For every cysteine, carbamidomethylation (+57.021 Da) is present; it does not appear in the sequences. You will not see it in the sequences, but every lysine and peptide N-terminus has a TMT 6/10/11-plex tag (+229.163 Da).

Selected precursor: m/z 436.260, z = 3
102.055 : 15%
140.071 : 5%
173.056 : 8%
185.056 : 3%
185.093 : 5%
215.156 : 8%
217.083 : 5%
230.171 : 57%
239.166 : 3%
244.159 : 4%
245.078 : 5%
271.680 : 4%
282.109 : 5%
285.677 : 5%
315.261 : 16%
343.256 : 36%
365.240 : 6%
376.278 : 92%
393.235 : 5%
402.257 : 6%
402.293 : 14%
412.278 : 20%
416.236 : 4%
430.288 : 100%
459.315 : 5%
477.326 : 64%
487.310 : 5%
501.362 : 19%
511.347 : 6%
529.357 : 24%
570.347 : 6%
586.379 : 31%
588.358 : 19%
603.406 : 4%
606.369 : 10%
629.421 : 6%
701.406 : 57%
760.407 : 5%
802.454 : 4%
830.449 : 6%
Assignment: LSVGDETK
Match confidence: 99%
Theoretical neutral mass: 1305.7546 Da; Matched intensity: 89%; Cleavages seen: 7 of 7; Source protein: Oxidoreductase FAD/NAD(P)-binding domain protein (Dhaf_3502, B8FQ59); Species: Desulfitobacterium hafniense; Observed mass: 1305.758 Da
Assignments: Imm-E at 102.055; GD internal at 173.056; DE-CO internal at 217.083; cleaved tag at 230.171; y2^2 at 239.166; DE internal at 245.078; a1 at 315.261; b1 at 343.256; y1 at 376.278; a2 at 402.293; b2-H2O at 412.278; b2 at 430.288; y2-H2O at 459.315; y2 at 477.326; a3 at 501.362; b3-H2O at 511.347; b3 at 529.357; b4 at 586.379; y3-H2O at 588.358; y3 at 606.369; b5 at 701.406; y5-H2O at 760.407; a6 at 802.454; b6 at 830.449

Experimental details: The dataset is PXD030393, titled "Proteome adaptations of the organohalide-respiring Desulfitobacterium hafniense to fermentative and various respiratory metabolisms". Sample source (organism): Desulfitobacterium hafniense DCB-2. The protease here was trypsin. Instrument: Orbitrap Fusion Lumos (fragmentation by HCD).